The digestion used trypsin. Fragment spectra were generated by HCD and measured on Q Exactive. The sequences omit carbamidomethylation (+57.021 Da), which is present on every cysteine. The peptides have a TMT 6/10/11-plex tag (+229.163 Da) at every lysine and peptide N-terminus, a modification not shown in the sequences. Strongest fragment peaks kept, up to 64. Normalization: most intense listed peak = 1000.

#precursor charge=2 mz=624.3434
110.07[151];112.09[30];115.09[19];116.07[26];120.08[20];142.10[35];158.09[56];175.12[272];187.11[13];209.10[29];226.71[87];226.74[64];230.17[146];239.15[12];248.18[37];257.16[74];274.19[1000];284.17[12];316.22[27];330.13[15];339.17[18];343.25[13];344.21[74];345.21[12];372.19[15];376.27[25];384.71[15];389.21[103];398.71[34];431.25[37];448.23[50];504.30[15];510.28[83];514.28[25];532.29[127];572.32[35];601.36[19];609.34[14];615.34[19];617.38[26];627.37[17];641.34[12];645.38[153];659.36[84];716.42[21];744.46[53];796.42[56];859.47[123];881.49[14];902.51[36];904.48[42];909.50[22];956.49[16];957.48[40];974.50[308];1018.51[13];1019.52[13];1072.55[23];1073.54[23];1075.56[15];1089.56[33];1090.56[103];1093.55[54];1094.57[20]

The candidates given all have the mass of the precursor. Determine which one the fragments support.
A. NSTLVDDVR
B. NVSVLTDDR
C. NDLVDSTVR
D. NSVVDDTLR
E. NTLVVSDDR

A: NSTLVDDVR. Totals of matched b and y ions: 10 for A, 4 for B, 7 for C, 5 for D and 4 for E.

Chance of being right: 90%
Fragment matches: 175.12 [y1], 274.19 [y2], 389.21 [y3], 904.48 [y8], 344.21 [b1], 431.25 [b2], 532.29 [b3], 645.38 [b4], 859.47 [b6], 974.50 [b7], 158.09 [y1-NH3], 257.16 [y2-NH3], 372.19 [y3-NH3], 627.37 [b4-H2O], 956.49 [b7-H2O], 957.48 [b7-NH3], 316.22 [a1], 504.30 [a3], 617.38 [a4], 615.34 [parent-H2O++], 330.13 [int. VDD], 112.09 [imm. R-NH3], 230.17 [intact tag]